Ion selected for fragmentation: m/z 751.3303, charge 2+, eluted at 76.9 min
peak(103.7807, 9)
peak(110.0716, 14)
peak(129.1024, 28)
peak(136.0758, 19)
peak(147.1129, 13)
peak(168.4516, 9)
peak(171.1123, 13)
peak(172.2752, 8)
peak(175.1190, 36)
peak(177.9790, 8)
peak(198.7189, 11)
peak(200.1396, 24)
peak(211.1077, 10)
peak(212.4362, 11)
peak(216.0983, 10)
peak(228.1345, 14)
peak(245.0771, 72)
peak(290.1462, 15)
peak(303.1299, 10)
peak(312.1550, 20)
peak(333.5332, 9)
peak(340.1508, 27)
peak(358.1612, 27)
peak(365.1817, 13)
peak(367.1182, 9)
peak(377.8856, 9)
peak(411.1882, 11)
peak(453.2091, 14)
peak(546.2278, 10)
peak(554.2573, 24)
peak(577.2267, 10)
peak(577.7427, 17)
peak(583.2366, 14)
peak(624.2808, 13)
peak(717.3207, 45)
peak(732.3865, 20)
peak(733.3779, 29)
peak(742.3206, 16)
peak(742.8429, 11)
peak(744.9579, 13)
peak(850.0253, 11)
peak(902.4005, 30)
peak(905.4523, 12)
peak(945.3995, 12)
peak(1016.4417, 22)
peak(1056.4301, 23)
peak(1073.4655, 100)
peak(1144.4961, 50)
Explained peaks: 175.1190 is y1, 290.1462 is y2, 453.2091 is y3, 554.2573 is y4, 717.3207 is y5, 902.4005 is y7, 1016.4417 is y8, 1073.4655 is y9, 1144.4961 is y10, 245.0771 is b2, 358.1612 is b3, 1056.4301 is y9-17, 340.1508 is b3-18, 411.1882 is b4-18, 583.2366 is b6-17, 742.3206 is precursor-18^2, 136.0758 is immonium Y
Suggested sequence: EDLAGNGQYTYDR, near certain, 99%
Modified residues: none
Calculated mass: 1500.6481 Da
Error: -1.4 ppm
Cleavages seen: 10 of 12
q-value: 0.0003
Source protein: Isoleucine--tRNA ligase, cytoplasmic (IleRS, Q8MSW0)
Position in protein: 683-695
Organism: Drosophila melanogaster

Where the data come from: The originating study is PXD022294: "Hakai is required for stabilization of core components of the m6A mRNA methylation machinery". Sample source (organism): Drosophila melanogaster. Conditions of this sample: strain: S2R+; material: cells; genotype: control knockdown (lacZ dsRNA). Proteins were subjected to digestion with trypsin. Instrument and fragmentation method: Q Exactive Plus, HCD.